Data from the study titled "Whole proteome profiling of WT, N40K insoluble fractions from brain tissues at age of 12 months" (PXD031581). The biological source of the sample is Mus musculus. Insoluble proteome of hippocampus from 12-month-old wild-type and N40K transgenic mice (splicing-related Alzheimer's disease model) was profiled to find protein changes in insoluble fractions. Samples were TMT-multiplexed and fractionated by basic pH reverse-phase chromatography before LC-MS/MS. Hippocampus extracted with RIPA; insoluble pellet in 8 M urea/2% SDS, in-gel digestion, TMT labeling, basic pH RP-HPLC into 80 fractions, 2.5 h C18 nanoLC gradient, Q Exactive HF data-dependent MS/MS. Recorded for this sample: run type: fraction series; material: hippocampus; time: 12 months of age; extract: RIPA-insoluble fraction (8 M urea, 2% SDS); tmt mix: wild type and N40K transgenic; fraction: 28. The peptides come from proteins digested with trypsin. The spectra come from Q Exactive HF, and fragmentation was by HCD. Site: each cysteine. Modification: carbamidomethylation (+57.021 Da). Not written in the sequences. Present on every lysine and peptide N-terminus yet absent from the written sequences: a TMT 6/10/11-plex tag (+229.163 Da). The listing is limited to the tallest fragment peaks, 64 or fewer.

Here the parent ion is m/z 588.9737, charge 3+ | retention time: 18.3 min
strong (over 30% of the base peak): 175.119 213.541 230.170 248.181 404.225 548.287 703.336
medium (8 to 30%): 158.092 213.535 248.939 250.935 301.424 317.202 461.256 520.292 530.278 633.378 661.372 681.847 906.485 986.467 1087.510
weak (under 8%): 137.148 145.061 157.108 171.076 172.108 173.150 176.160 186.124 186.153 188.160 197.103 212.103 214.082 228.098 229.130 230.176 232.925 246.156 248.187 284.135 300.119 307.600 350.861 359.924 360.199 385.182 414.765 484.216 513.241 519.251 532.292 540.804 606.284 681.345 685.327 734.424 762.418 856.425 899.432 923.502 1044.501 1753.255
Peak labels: int(SG) at 145.061, y1-H2O at 157.108, y1-NH3 at 158.092, y1 at 175.119, y2-NH3 at 229.130, intact tag at 230.170, y2 at 246.156, int(PSD) at 300.119, b1 at 317.202, y4 at 404.225, b3 at 461.256, y5 at 519.251, a4 at 520.292, b4-H2O at 530.278, b4 at 548.287, y6 at 606.284, a5 at 633.378, b5 at 661.372, b12 2+ at 681.345, y7-H2O at 685.327, y7 at 703.336, a6 at 734.424, b6 at 762.418, y9-NH3 at 899.432, y10-NH3 at 986.467, y11-NH3 at 1087.510
Putative IDs:
#1 SSGSITSGRPSDGTAR - secure, 99%
Monoisotopic mass: 1763.8965 Da | Precursor mass error: +1.6 ppm | Explained intensity: 66% | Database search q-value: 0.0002 | Protein: PDZ domain-containing protein 2 (Pdzd2, E9Q1M1) | Position in protein: 2320-2335 | Species: Mus musculus | Measured neutral mass: 1763.899 Da